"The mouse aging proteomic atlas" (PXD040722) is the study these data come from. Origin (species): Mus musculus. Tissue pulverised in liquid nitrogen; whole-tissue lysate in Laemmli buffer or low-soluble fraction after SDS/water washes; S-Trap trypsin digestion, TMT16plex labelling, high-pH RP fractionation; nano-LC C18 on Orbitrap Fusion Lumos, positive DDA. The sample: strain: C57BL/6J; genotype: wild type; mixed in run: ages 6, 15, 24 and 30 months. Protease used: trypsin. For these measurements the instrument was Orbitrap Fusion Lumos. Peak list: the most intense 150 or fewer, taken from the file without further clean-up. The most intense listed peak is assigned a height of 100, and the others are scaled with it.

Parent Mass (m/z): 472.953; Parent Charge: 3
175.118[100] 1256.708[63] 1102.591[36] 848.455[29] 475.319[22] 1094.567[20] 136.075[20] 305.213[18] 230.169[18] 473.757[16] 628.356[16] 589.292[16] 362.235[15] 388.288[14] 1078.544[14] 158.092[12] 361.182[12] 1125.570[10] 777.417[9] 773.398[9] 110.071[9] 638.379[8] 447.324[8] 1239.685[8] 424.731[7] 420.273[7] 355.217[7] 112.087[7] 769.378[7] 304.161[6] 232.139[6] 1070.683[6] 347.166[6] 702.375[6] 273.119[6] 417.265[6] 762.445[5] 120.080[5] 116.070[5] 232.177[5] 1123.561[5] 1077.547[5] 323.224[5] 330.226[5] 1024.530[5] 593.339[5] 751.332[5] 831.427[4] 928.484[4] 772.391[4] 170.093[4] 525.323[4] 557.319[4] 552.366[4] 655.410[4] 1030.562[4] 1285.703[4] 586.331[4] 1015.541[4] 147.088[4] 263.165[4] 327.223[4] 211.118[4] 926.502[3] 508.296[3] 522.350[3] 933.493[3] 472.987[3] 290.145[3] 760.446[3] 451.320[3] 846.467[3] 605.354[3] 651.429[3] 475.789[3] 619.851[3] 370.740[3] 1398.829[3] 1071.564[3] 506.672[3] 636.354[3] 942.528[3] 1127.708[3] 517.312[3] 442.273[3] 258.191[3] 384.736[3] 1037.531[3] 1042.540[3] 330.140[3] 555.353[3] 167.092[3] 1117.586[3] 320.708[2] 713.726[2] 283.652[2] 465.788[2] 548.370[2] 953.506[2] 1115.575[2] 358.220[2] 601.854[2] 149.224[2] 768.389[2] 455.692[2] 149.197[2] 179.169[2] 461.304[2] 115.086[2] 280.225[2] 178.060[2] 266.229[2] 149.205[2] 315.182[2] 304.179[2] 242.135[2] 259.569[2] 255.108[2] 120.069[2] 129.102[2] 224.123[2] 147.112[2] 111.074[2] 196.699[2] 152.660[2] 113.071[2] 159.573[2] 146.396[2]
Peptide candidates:
* (+304.21)-GIYK(+304.21)GDR | 98%
Mods: a TMTpro tag on the N-terminus and a TMTpro tag on K4
Chemical formula: C51[13C]14H107N13[15N]4O17
Calculated mass: 1415.8382 Da
Share of listed intensity explained: 29%
Backbone bonds with an ion: 6 of 6
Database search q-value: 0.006
Observed mass: 1415.837 Da
Order not shown by the fragments: none
Fragment annotation: 112.087 is Imm-R-NH3, 136.075 is Imm-Y, 158.092 is y1-NH3, 175.118 is y1, 273.119 is y2-NH3, 290.145 is y2, 305.213 is whole tag, 330.140 is y3-NH3, 347.166 is y3, 362.235 is b1, 447.324 is a2, 475.319 is b2, 555.353 is b5-H2O^2+, 605.354 is K(+304.21)GD internal, 638.379 is b3, 762.445 is y4-NH3, 942.528 is y5, 1070.683 is b4, 1127.708 is b5